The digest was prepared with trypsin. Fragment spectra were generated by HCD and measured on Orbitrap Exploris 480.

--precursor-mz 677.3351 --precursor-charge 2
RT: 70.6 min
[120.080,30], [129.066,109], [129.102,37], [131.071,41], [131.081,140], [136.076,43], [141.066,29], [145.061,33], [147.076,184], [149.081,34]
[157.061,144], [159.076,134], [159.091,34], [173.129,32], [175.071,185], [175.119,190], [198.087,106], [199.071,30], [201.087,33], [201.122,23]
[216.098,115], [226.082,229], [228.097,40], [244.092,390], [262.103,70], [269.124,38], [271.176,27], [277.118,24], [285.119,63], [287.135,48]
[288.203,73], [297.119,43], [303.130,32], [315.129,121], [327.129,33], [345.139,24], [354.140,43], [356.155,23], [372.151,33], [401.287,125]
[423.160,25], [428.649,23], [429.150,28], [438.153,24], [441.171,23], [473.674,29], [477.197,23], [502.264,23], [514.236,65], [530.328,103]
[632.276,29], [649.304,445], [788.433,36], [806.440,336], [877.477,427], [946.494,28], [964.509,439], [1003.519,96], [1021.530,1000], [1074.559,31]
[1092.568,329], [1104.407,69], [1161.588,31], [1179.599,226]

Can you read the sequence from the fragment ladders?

The precursor has m/z 677.3351 and charge 2+, which gives a neutral mass of 1352.656 Da.

y fragments, read from the C-terminus, starting with one water and one proton (19.018):
y1 175.119: +156.101 = R
y2 288.203: +113.084 = L/I
y3 401.287: +113.084 = L/I
y4 530.328: +129.041 = E
y6 806.440: +276.112 = a gap that could be E + F
y7 877.477: +71.037 = A
y8 964.509: +87.032 = S
y9 1021.530: +57.021 = G
y10 1092.568: +71.038 = A
y11 1179.599: +87.031 = S
Subtracting the last y ion from MH+: 174.06 = tentatively S + S

Take a proton (1.007) as the start and read the b series from the N-terminus:
b2 175.071: +174.064 = tentatively S + S
b3 262.103: +87.032 = S
b ion 477.197: +215.094 = a gap that could be N + T, or Q + S

Together the steps give (174.064 Da)SAGSA(276.112 Da)ELLR, with each open stretch written as its mass. I and L are not distinguished.

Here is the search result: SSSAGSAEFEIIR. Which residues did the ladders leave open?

SS weighs 174.064, for the gap of 174.064.
EF weighs 276.111, for the gap of 276.112.
Total: 1352.657 Da calculated, 1352.656 Da from the precursor.

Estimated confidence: almost certain, 99%
What each peak is: 120.080 [immonium F], 129.066 [AG internal], 131.081 [SA-CO internal], 141.066 [SA-H2O internal], 145.061 [GS internal], 147.076 [a2], 157.061 [b2-H2O], 159.076 [SA internal], 175.071 [b2], 175.119 [y1], 198.087 [SAG-H2O internal], 201.087 [AE internal], 216.098 [SAG internal], 244.092 [b3-H2O], 262.103 [b3], 271.176 [y2-NH3], 277.118 [EF internal], 287.135 [AGSA internal], 288.203 [y2], 303.130 [SSAG internal], 315.129 [b4-H2O], 345.139 [GSAE internal], 372.151 [b5-H2O], 401.287 [y3], 477.197 [b6], 502.264 [y9-H2O++], 530.328 [y4], 788.433 [y6-H2O], 806.440 [y6], 877.477 [y7], 946.494 [y8-H2O], 964.509 [y8], 1003.519 [y9-H2O], 1021.530 [y9], 1074.559 [y10-H2O], 1092.568 [y10], 1161.588 [y11-H2O], 1179.599 [y11]